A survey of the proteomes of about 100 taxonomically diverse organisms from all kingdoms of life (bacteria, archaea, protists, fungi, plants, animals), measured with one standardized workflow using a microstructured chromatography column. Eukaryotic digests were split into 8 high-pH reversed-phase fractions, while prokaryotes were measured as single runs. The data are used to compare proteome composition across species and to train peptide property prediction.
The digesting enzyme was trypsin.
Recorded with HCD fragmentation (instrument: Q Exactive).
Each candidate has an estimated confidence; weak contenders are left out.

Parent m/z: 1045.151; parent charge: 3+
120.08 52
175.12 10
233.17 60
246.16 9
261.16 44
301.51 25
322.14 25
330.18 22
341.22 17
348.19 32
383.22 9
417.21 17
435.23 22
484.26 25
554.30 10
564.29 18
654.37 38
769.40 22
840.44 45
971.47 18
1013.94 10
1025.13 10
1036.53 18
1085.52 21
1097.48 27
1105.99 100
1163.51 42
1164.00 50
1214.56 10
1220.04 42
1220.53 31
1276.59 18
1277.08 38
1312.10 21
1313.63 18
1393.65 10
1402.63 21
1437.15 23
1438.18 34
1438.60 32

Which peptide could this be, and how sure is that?
FLSYALIDPSHEGTAEGMENMADAVTHAR - confident

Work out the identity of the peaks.
1105.99 is y21 2+, 233.17 is a2, 120.08 is imm F, 840.44 is y8, 261.16 is b2, 1163.51 is y22 2+, 1220.04 is y23 2+, 654.37 is y6, 1277.08 is y24 2+ iso1, 348.19 is b3, 1097.48 is y21-NH3 2+, 484.26 is y4, 322.14 is SYA internal, 1437.15 is y27 2+, 769.40 is y7, 330.18 is b3-H2O, 435.23 is LSYA internal, 1085.52 is y10, 1312.10 is y25 2+, 1402.63 is y13, 564.29 is b5-H2O, 1276.59 is y24 2+, 971.47 is y9, 1214.56 is y11, 175.12 is y1, 1013.94 is y19 2+, 1393.65 is y26 2+, 383.22 is y3, 246.16 is y2